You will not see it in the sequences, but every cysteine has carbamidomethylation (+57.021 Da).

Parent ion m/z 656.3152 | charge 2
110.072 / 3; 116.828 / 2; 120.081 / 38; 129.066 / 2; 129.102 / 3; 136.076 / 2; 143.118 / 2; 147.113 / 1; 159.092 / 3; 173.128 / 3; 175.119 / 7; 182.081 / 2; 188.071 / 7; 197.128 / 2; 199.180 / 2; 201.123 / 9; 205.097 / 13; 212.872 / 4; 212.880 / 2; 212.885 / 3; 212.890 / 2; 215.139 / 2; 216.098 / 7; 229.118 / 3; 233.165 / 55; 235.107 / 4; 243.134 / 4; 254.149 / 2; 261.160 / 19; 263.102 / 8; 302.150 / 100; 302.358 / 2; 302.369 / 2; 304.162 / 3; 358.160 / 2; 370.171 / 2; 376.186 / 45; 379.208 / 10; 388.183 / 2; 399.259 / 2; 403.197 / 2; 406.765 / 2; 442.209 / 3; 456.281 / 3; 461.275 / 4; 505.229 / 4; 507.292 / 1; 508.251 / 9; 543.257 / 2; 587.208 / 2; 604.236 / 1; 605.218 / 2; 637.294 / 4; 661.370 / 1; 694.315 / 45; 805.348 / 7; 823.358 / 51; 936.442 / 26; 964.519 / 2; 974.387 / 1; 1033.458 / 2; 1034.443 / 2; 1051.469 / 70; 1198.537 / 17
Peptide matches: {"IFDIEGEEGFR": "almost certain"}
Molecular formula: C59H86N14O20
Precursor error: +1.2 ppm
Bonds covered: 9 of 10
Species: Legionella pneumophila
Specificity: one end was not made by the enzyme
Explained peaks: immonium F 120.081, y1 175.119, int. DI-28 201.123, int. GF 205.097, int. IE-28 215.139, int. DI 229.118, a2 233.165, int. FD-28 235.107, int. IE 243.134, b2 261.160, int. FD 263.102, int. DIE 358.160, b3 376.186, y3 379.208, int. FDIE 505.229, y4 508.251, y5 637.294, y6 694.315, y7-18 805.348, y7 823.358, y8 936.442, y9-18 1033.458, y9-17 1034.443, y9 1051.469, y10 1198.537

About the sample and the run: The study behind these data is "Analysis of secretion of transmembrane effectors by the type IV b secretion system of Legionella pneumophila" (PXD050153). The sample was obtained from Legionella pneumophila. Enzyme: trypsin. MS2 spectra: HCD, acquired on Q Exactive.